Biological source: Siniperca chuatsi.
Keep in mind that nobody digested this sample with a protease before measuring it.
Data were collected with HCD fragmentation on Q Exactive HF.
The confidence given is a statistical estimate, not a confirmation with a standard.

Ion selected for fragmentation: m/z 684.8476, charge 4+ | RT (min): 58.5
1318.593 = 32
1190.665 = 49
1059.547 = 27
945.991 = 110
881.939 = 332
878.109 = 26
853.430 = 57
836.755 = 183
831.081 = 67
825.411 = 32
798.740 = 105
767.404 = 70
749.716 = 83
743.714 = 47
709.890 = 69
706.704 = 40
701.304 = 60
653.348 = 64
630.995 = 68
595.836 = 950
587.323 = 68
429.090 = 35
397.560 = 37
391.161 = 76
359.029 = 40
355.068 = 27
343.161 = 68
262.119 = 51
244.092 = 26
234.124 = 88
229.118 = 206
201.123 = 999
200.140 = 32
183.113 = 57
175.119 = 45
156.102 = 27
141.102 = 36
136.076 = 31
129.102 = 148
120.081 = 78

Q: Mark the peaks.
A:
175.119 y1+ +R
1190.665 y10+
595.836 y10++
397.560 y10+++
653.348 y11++ +D
709.890 y12++ +L
767.404 y13++ +D
853.430 y15++ +GD
881.939 y16++ +G
945.991 y17++ +K
630.995 y17+++
1059.547 y19++ +NL
706.704 y19+++
749.716 y20+++ +E
798.740 y21+++ +F
836.755 y22+++ +N
229.118 b2+ +DL
343.161 b3+ +N
1318.593 b12+
587.323 y5-NH3+
201.123 a2+
234.124 int(NF-CO)
244.092 int(EN)
262.119 int(NF)
391.161 int(NFE)
120.081 immonium F
136.076 immonium Y

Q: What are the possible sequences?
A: DLNFENLKGGDDLDPNYVLSSRVR
Estimated confidence: 99%

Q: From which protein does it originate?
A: creatine kinase (C7ASM1), residues 109 to 132.